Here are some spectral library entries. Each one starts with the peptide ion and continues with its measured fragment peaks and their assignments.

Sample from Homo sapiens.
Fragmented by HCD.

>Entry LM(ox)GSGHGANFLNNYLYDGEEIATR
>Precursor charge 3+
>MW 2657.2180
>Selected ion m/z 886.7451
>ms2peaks
#1 (120.080) 19 immonium F
#2 (136.075) 52 immonium Y
#3 (157.096) 5
#4 (169.133) 6
#5 (175.119) 13 y1
#6 (180.102) 30
#7 (197.128) 8 b2-CH4SO
#8 (228.134) 6
#9 (229.092) 17
#10 (249.159) 11
#11 (250.118) 11
#12 (261.126) 13 b2
#13 (276.166) 9 y2
#14 (278.113) 7
#15 (279.097) 6
#16 (302.098) 6 int DGE
#17 (318.148) 7 b3
#18 (347.136) 6
#19 (347.202) 18 y3
#20 (391.198) 6 int NYL
#21 (392.155) 15 int NNY
#22 (421.187) 10 b9++
#23 (460.286) 22 y4
#24 (462.722) 9
#25 (480.719) 24
#26 (494.718) 16 b10++
#27 (537.263) 13
#28 (581.255) 10 b6-H2O
#29 (589.330) 19 y5
#30 (599.272) 5
#31 (608.294) 17
#32 (656.802) 20
#33 (665.315) 11
#34 (690.309) 8
#35 (714.847) 6
#36 (718.388) 6
#37 (720.296) 6
#38 (724.341) 9
#39 (727.336) 8
#40 (728.329) 7
#41 (746.853) 15
#42 (761.820) 8
#43 (775.342) 20
#44 (775.414) 76
#45 (777.409) 10
#46 (841.393) 9
#47 (854.519) 8
#48 (890.362) 20
#49 (890.449) 53
#50 (924.462) 8
#51 (943.429) 6
#52 (960.473) 6
#53 (960.592) 6
#54 (988.365) 9
#55 (988.468) 23
#56 (1035.515) 8
#57 (1037.556) 6
#58 (1053.413) 50
#59 (1053.528) 100
#60 (1101.440) 9
#61 (1101.560) 13
#62 (1166.488) 34
#63 (1166.623) 53
#64 (1215.611) 6
#65 (1225.153) 6
#66 (1329.530) 12
#67 (1329.702) 14
#68 (1789.178) 5
#69 (1844.580) 6
#70 (1850.973) 5
$$$$
Confidence: secure, 99%

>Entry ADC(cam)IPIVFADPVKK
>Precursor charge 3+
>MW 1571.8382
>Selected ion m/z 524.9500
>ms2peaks
#1 (110.072) 5
#2 (120.073) 2
#3 (120.081) 28 immonium F
#4 (129.066) 48
#5 (129.103) 40 y1-H2O
#6 (130.086) 10 y1-NH3
#7 (136.076) 6
#8 (141.066) 6
#9 (147.113) 16 y1
#10 (157.134) 9
#11 (158.093) 2
#12 (159.078) 2 a2
#13 (159.092) 5
#14 (169.097) 2
#15 (169.134) 10
#16 (175.119) 11
#17 (183.114) 5
#18 (183.149) 88
#19 (185.165) 6
#20 (187.072) 6 b2
#21 (187.108) 20
#22 (187.145) 5
#23 (189.106) 8
#24 (191.048) 6
#25 (191.118) 5
#26 (197.128) 13
#27 (199.181) 42
#28 (201.124) 5
#29 (211.144) 69
#30 (215.139) 5
#31 (217.101) 2
#32 (219.044) 20
#33 (219.113) 3
#34 (219.149) 5
#35 (227.177) 9
#36 (228.171) 6
#37 (229.119) 4
#38 (244.092) 15
#39 (245.077) 7
#40 (247.144) 5
#41 (250.123) 5
#42 (257.197) 6 y2-H2O
#43 (275.208) 20 y2
#44 (286.122) 7
#45 (298.140) 5
#46 (304.133) 5
#47 (310.178) 2
#48 (310.212) 30 int PIV
#49 (312.156) 7 int DPV
#50 (314.117) 3
#51 (314.153) 3
#52 (316.097) 2
#53 (325.224) 18 int PVK
#54 (326.173) 2
#55 (332.127) 6
#56 (334.140) 5 int FAD
#57 (347.103) 14 b3
#58 (358.160) 6
#59 (363.206) 7
#60 (383.238) 2
#61 (414.181) 2
#62 (415.166) 3
#63 (429.181) 6
#64 (432.194) 5 a4
#65 (433.208) 5 int VFAD
#66 (436.216) 2
#67 (441.201) 10
#68 (452.271) 3 y8++
#69 (453.321) 5 y4-H2O
#70 (457.285) 3 int PIVF
#71 (459.212) 2
#72 (460.188) 2 b4
#73 (464.253) 8
#74 (471.329) 100 y4
#75 (501.307) 2
#76 (506.283) 2
#77 (528.322) 2 int PIVFA
#78 (530.262) 5
#79 (554.284) 3
#80 (557.336) 29 y10++
#81 (577.337) 7
#82 (586.364) 11
#83 (629.329) 2
#84 (643.345) 18 int PIVFAD
#85 (648.362) 2
#86 (657.392) 20 y6
#87 (658.405) 9
#88 (676.370) 2
#89 (706.381) 9
#90 (749.419) 2
#91 (757.423) 2
#92 (804.464) 46 y7
#93 (821.406) 23
#94 (836.462) 3
#95 (839.460) 2
#96 (903.531) 64 y8
#97 (934.488) 13
#98 (1016.617) 10 y9
#99 (1018.610) 2
#100 (1113.670) 24 y10
$$$$
Confidence: probable, 90%